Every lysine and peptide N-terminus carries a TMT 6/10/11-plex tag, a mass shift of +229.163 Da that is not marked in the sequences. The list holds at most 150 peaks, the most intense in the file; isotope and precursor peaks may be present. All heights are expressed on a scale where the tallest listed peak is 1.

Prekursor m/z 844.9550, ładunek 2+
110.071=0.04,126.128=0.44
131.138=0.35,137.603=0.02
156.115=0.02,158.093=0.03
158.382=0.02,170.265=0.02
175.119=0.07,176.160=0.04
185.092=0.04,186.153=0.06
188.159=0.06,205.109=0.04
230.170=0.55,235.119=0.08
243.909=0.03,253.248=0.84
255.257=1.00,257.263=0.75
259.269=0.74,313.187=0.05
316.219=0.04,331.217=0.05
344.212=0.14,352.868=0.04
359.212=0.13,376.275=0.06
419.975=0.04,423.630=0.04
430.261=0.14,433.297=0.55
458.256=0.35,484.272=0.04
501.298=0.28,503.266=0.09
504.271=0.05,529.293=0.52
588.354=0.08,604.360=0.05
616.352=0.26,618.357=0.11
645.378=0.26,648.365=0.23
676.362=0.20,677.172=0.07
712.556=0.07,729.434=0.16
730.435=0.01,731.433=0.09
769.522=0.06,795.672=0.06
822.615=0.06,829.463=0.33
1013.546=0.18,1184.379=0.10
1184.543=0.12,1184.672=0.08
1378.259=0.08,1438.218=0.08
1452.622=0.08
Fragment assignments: 376.28 y1 +K, 433.30 y2 +G, 645.38 y4 +PD, 829.46 y6 +PS, 1013.55 y8 +PS, 344.21 b1 +N, 458.26 b2 +N, 529.29 b3 +A, 676.36 b4 +F, 316.22 a1, 430.26 a2, 501.30 a3, 648.37 a4, 230.17 whole tag, 126.13 tag reporter, 131.14 tag reporter
Ranking: {"NNAFPSPSPDGK": "99%"}
PTMs: only the fixed ones; Elemental formula: C69[13C]8H119N17[15N]2O23; Monoisotopic mass: 1687.8935 Da; Precursor error: +1.1 ppm; Explained intensity: 43%; Bonds covered: 8 of 11; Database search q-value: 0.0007; Source protein: DPP6 N-terminal domain-like protein (KIW84_052592, A0A9D4WS58); Organism: Pisum sativum; Neutral mass: 1687.895 Da

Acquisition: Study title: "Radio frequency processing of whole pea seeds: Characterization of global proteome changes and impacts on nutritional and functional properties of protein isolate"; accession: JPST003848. organism=Lathyrus oleraceus subsp. oleraceus. Yellow pea seeds were treated with radio frequency processing and the protein isolate was analysed by TMT-labelled global proteomics. Runs are fractions of two TMT plexes; the mixed conditions are labelled within each run. Recorded for this sample: material: seed protein isolate. Protein cleavage by trypsin. MS/MS acquired on Q Exactive.